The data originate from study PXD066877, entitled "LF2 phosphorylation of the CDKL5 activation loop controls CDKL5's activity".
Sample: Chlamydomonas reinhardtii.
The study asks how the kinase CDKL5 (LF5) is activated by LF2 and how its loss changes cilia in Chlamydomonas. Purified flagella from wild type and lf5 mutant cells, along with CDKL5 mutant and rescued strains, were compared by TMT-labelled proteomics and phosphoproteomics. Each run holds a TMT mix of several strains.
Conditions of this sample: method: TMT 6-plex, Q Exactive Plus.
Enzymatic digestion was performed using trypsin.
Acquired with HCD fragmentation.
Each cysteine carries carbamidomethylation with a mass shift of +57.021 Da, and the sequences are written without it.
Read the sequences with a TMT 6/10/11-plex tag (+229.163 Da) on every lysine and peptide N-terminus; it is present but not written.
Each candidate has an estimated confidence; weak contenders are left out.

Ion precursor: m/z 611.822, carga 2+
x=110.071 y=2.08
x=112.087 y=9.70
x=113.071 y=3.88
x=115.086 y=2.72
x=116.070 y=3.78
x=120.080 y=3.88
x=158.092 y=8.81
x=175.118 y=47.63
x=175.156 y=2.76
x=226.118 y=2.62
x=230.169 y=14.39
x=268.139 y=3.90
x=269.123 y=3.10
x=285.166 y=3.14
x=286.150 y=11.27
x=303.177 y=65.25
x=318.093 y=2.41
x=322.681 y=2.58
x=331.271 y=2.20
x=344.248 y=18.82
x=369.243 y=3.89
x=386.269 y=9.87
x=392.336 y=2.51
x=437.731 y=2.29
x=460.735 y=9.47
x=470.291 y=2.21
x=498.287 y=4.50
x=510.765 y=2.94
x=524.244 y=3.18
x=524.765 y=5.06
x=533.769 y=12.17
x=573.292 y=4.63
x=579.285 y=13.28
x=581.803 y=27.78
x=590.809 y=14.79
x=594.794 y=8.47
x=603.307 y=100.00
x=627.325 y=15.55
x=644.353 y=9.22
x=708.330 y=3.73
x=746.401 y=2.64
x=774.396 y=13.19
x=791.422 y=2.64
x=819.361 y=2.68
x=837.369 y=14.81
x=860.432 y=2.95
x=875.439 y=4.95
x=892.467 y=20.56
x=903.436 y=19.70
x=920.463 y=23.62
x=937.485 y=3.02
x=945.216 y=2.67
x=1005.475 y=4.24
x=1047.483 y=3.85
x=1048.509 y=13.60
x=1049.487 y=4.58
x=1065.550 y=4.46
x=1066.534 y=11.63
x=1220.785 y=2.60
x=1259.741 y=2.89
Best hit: REEFEQR
Posterior probability: 0.99
Close rivals: none found
Modifications: only the fixed ones
Bonds covered: 6 of 6
Observed mass: 1221.629 Da
Fragment annotation:
- parent-NH3²⁺, 603.307
- y2, 303.177
- y1, 175.118
- b5, 920.463
- a5, 892.467
- b5-NH3, 903.436
- b3-NH3, 627.325
- y6, 837.369
- cleaved tag, 230.169
- y4, 579.285
- b4-NH3, 774.396
- y2-NH3, 286.150
- b1, 386.269
- imm. R-NH3, 112.087
- b5²⁺, 460.735
- b3, 644.353
- y1-NH3, 158.092
- b6²⁺, 524.765
- b2-NH3, 498.287
- imm. F, 120.080
- y5, 708.330
- y2-H2O, 285.166
- y6-H2O, 819.361
- b4, 791.422